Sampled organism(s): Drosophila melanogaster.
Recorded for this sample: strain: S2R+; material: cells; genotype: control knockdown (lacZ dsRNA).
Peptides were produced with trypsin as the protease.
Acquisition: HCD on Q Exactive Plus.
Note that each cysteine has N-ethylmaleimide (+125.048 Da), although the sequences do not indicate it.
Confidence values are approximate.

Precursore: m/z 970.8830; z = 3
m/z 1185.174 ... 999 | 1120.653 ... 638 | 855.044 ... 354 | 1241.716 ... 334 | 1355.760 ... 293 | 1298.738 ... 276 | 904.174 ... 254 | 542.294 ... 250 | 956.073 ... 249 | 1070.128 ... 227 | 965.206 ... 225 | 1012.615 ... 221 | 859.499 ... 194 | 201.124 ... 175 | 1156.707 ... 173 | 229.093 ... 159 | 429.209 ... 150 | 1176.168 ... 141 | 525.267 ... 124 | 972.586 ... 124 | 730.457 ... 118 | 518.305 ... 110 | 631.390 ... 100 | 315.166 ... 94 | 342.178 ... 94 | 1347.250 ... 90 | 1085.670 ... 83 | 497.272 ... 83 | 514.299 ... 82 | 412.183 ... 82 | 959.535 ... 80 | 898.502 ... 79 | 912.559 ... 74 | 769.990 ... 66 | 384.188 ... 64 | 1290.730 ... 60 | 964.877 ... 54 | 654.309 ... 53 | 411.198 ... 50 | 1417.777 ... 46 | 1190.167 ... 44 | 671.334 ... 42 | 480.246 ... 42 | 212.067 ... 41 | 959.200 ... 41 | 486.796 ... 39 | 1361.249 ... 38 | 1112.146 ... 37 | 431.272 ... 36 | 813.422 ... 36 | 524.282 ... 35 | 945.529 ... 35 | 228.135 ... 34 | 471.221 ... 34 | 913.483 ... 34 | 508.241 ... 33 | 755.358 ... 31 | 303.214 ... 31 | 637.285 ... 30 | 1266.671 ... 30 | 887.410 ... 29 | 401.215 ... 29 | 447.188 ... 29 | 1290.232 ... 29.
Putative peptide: SINNLETDLSDGLRLIALIEVLSQKR (confidence 99%)
Calculated mass: 2909.6186 Da | Cleavages seen: 20 of 25 | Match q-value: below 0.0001 | Protein's organism: Drosophila melanogaster | Order not fixed by the main ion series: S1-I2, G12-L13, R14-I16, K25-R26
Peaks accounted for: 201.124 = b2; 228.135 = int. IN; 229.093 = int. NN; 303.214 = y2; 315.166 = b3; 342.178 = int. INN; 401.215 = a4; 411.198 = b4-H2O; 412.183 = b4-NH3; 429.209 = b4; 431.272 = y3; 471.221 = int. NNLE; 486.796 = y8^2; 514.299 = a5; 518.305 = y4; 524.282 = b5-H2O; 525.267 = b5-NH3; 542.294 = b5; 631.390 = y5; 654.309 = b6-NH3; 671.334 = b6; 730.457 = y6; 755.358 = b7-NH3; 769.990 = y13^2; 855.044 = y15^2; 859.499 = y7; 887.410 = b8; 904.174 = y24^3; 912.559 = y16^2; 913.483 = b17^2; 956.073 = y17^2; 964.877 = parent-H2O^3; 965.206 = parent-NH3^3; 972.586 = y8; 1012.615 = y18^2; 1070.128 = y19^2; 1085.670 = y9; 1112.146 = y20-NH3^2; 1120.653 = y20^2; 1156.707 = y10; 1176.168 = y21-H2O^2; 1185.174 = y21^2; 1241.716 = y22^2; 1290.232 = y23-NH3^2; 1290.730 = y23-NH3^2+i; 1298.738 = y23^2; 1347.250 = y24-NH3^2; 1355.760 = y24^2